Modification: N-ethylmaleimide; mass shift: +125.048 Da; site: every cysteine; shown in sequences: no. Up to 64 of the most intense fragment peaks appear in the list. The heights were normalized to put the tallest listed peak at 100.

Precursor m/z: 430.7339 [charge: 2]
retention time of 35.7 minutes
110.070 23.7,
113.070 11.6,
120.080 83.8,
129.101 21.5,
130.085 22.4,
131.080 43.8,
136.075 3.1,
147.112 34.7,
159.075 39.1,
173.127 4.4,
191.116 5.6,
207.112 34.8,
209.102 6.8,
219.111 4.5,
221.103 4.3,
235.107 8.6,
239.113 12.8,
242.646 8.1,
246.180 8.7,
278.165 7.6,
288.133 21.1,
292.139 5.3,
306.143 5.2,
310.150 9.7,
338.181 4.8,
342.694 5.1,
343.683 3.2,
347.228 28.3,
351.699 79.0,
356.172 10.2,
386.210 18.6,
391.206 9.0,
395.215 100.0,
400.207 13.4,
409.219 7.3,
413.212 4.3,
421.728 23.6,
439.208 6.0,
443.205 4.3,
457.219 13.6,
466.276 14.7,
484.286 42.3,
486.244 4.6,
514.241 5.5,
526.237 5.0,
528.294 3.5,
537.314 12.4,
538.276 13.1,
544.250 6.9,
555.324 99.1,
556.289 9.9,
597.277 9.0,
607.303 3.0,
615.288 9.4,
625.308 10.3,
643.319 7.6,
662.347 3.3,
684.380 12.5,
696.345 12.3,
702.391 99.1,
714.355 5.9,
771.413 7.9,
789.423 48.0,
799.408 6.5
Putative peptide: ASFAHTVK
Match probability: 0.99
Modifications: none; Precursor error: -2.3 ppm; Explained intensity: 90%; Bonds covered: 7 of 7; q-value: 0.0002; Precursor neutral mass: 859.453 Da; Peptide ends: one end was not made by the enzyme; Order not shown by the fragments: none
Fragment assignments:
110.070 23.7 <imm. H>,
113.070 11.6 <n/a>,
120.080 83.8 <imm. F>,
129.101 21.5 <y1-H2O>,
130.085 22.4 <y1-NH3>,
131.080 43.8 <a2>,
136.075 3.1 <n/a>,
147.112 34.7 <y1>,
159.075 39.1 <b2>,
173.127 4.4 <n/a>,
191.116 5.6 <FA-CO internal>,
207.112 34.8 <SF-CO internal>,
209.102 6.8 <AH internal>,
219.111 4.5 <FA internal>,
221.103 4.3 <HT-H2O internal>,
235.107 8.6 <SF internal>,
239.113 12.8 <HT internal>,
242.646 8.1 <y4^2+>,
246.180 8.7 <y2>,
278.165 7.6 <y5^2+>,
288.133 21.1 <b3-H2O>,
292.139 5.3 <AHT-H2O internal>,
306.143 5.2 <b3>,
310.150 9.7 <AHT internal>,
338.181 4.8 <HTV internal>,
342.694 5.1 <y6-H2O^2+>,
343.683 3.2 <n/a>,
347.228 28.3 <y3>,
351.699 79.0 <y6^2+>,
356.172 10.2 <FAH internal>,
386.210 18.6 <y7-H2O^2+>,
391.206 9.0 <n/a>,
395.215 100.0 <y7^2+>,
400.207 13.4 <n/a>,
409.219 7.3 <AHTV internal>,
413.212 4.3 <n/a>,
421.728 23.6 <precursor-H2O^2+>,
439.208 6.0 <n/a>,
443.205 4.3 <SFAH internal>,
457.219 13.6 <FAHT internal>,
466.276 14.7 <y4-H2O>,
484.286 42.3 <y4>,
486.244 4.6 <a5>,
514.241 5.5 <b5>,
526.237 5.0 <n/a>,
528.294 3.5 <n/a>,
537.314 12.4 <y5-H2O>,
538.276 13.1 <n/a>,
544.250 6.9 <n/a>,
555.324 99.1 <y5>,
556.289 9.9 <n/a>,
597.277 9.0 <b6-H2O>,
607.303 3.0 <n/a>,
615.288 9.4 <b6>,
625.308 10.3 <n/a>,
643.319 7.6 <n/a>,
662.347 3.3 <n/a>,
684.380 12.5 <y6-H2O>,
696.345 12.3 <b7-H2O>,
702.391 99.1 <y6>,
714.355 5.9 <b7>,
771.413 7.9 <y7-H2O>,
789.423 48.0 <y7>,
799.408 6.5 <n/a>

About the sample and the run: The study covers Yarrowia lipolytica and Rhodotorula toruloides. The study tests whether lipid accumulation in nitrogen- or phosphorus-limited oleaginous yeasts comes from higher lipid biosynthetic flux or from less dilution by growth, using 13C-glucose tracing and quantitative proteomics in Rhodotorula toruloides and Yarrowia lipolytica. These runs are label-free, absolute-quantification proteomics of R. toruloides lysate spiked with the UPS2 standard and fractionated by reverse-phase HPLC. Sample details: strain: IFO0880; material: cells; method: label-free data-dependent acquisition, Orbitrap Fusion Lumos. The protein sample was treated with trypsin for digestion. The technique used to fragment the peptides was HCD.